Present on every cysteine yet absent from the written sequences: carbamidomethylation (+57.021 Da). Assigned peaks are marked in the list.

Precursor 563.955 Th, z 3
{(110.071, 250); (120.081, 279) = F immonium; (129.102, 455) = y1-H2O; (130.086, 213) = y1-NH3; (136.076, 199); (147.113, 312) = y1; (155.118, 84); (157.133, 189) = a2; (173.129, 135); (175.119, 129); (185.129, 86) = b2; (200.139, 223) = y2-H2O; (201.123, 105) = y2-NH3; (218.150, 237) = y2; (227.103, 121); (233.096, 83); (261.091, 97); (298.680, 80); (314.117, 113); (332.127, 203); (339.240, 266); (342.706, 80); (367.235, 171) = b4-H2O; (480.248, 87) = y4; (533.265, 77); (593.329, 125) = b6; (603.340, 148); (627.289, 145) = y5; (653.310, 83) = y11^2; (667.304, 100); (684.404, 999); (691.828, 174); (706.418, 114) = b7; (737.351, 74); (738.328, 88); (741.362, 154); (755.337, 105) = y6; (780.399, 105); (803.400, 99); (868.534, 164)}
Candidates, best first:
#1 ALTVPE[Dehydrated]LTQQM[Oxidation]FDAK [55%]
#2 ALTVPELT[Dehydrated]QQM[Oxidation]FDAK [20%]
#3 ALT[Dehydrated]VPELTQQM[Oxidation]FDAK [10%]
The fragments leave the site open.

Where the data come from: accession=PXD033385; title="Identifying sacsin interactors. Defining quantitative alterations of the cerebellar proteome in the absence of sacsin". The study's record names Homo sapiens and Mus musculus. Mouse cerebellum lysed in 8 M urea, in-solution trypsin digestion, label-free nLC-ESI-MS/MS on Orbitrap Exploris 480; sacsin immunoprecipitation eluates from differentiated SH-SY5Y cells analysed on Q Exactive HF. Recorded for this sample: strain: C57BL/6; material: cerebellum; genotype: Sacs knockout; extract: whole tissue lysate (8 M urea); method: Orbitrap Exploris 480. Proteolysis was carried out with trypsin. The data were collected using HCD fragmentation.